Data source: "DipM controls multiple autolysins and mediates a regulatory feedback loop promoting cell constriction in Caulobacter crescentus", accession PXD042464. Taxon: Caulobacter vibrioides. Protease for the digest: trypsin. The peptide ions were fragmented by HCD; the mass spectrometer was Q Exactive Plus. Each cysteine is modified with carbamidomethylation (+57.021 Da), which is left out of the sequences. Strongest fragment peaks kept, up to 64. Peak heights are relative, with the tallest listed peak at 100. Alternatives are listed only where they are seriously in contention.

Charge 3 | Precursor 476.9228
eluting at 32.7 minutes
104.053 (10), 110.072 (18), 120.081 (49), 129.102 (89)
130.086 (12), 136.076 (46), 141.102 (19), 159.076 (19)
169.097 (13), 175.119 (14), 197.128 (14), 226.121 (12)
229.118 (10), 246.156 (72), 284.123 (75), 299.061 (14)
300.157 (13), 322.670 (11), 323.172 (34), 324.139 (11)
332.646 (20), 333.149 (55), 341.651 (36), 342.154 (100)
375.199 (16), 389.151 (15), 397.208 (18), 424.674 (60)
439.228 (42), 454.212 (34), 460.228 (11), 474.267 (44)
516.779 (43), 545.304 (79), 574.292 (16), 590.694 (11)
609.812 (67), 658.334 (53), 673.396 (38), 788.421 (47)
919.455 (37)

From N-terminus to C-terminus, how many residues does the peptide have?
13 residues.

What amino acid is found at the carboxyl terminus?
Arginine (R)

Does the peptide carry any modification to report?
None.

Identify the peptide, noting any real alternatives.
* IPADLMDKAVEAR 99%

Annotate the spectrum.
104.05 -> immonium M | 141.10 -> internal PA-CO | 169.10 -> internal PA | 175.12 -> y1 | 229.12 -> internal DL | 246.16 -> y2 | 284.12 -> internal PAD | 300.16 -> internal ADL | 375.20 -> y3 | 397.21 -> b4 | 439.23 -> y12^3+ | 474.27 -> y4 | 516.78 -> y9^2+ | 545.30 -> y5 | 574.29 -> y10^2+ | 609.81 -> y11^2+ | 658.33 -> y12^2+ | 673.40 -> y6 | 788.42 -> y7 | 919.46 -> y8